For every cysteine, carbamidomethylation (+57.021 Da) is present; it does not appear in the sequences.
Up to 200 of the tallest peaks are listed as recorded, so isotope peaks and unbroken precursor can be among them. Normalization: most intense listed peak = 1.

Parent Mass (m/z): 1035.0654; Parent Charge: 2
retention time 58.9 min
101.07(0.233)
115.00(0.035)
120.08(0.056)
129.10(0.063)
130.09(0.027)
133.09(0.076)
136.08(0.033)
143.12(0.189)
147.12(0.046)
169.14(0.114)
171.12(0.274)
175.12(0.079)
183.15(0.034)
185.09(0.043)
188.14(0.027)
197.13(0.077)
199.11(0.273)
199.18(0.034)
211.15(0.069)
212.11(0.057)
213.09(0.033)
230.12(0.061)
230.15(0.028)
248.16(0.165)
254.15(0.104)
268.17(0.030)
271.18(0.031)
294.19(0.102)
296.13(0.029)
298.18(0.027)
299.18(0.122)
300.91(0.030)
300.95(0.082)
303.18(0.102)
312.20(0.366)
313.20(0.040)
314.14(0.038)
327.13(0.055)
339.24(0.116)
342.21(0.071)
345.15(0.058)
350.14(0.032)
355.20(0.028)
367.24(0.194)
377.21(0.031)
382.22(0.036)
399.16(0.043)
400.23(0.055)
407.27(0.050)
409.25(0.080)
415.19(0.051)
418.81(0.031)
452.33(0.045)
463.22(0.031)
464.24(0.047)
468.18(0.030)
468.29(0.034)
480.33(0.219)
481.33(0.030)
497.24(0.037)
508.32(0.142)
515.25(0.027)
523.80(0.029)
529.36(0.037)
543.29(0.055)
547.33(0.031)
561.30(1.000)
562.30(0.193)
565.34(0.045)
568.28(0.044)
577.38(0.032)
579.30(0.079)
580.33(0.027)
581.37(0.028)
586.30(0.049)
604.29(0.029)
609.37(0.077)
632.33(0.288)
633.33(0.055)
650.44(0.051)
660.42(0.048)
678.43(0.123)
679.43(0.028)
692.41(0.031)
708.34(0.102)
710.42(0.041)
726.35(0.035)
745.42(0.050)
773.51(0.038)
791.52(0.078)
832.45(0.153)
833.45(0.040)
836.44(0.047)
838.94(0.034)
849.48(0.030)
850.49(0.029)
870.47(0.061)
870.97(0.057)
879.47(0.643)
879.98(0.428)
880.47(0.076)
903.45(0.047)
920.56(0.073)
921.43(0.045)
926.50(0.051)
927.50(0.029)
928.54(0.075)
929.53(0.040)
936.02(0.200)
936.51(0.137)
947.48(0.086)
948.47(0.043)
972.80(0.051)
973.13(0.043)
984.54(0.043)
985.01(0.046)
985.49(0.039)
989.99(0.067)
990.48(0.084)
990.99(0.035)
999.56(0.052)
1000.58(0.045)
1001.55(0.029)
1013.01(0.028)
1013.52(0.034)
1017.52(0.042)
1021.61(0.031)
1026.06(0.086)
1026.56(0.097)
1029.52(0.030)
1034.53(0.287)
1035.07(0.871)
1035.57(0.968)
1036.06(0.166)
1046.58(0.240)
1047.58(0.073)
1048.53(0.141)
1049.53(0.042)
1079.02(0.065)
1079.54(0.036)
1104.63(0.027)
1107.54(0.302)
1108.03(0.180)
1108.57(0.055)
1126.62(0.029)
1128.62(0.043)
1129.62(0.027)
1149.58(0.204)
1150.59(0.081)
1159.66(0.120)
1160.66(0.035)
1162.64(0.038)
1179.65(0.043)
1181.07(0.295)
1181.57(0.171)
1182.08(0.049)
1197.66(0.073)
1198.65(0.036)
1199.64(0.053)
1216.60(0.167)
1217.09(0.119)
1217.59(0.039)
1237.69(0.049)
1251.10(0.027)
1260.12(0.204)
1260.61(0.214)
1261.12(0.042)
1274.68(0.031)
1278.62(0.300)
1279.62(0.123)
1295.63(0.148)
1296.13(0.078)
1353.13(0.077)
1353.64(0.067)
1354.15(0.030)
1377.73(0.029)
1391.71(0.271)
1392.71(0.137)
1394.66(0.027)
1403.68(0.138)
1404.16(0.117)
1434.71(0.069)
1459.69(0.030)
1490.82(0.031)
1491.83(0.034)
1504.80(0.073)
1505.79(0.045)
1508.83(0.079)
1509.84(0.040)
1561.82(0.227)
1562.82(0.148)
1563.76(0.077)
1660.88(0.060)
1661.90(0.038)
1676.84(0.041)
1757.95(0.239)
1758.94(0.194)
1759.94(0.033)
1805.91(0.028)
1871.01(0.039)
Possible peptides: {"TPLPVGLLETTDSLAPSETK": "99%"}
Modifications: none
Theoretical neutral mass: 2068.0940 Da
Precursor error: +10.8 ppm
Matched intensity: 58%
Labelled peaks:
147.12  y1
248.16  y2
377.21  y3
464.24  y4
561.30  y5
632.33  y6
745.42  y7
832.45  y8
947.48  y9
1048.53  y10
1149.58  y11
1278.62  y12
1391.71  y13
1504.80  y14
1561.82  y15
1660.88  y16
1757.95  y17
879.47  y17^2
1871.01  y18
936.02  y18^2
984.54  y19^2
199.11  b2
312.20  b3
409.25  b4
508.32  b5
565.34  b6
678.43  b7
791.52  b8
920.56  b9
1021.61  b10
1237.69  b12
129.10  y1-H2O
130.09  y1-NH3
230.15  y2-H2O
543.29  y5-H2O
870.47  y17-H2O^2
294.19  b3-H2O
547.33  b6-H2O
660.42  b7-H2O
773.51  b8-H2O
171.12  a2
480.33  a5
650.44  a7
1026.06  precursor-H2O^2
1035.07  precursor^2
169.14  internal PV-CO
183.15  internal PL-CO
185.09  internal PS
197.13  internal PV
211.15  internal PL
254.15  internal PVG
296.13  internal PSE-H2O
314.14  internal PSE
367.24  internal LPVG
407.27  internal PLPV
415.19  internal PSET
609.37  internal PVGLLE
313.20  b3+i
481.33  a5+i
562.30  y5+i
633.33  y6+i
679.43  b7+i
833.45  y8+i
870.97  y17-H2O^2+i
879.98  y17^2+i
880.47  y17^2+2i
936.51  y18^2+i
1026.56  precursor-H2O^2+i
1035.57  precursor^2+i
1049.53  y10+i
1150.59  y11+i
1279.62  y12+i
1392.71  y13+i
1505.79  y14+i
1562.82  y15+i
1661.90  y16+i
1758.94  y17+i
1759.94  y17+2i

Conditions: Enzyme: trypsin. Instrument used: Q Exactive HF-X. Fragmentation used: HCD.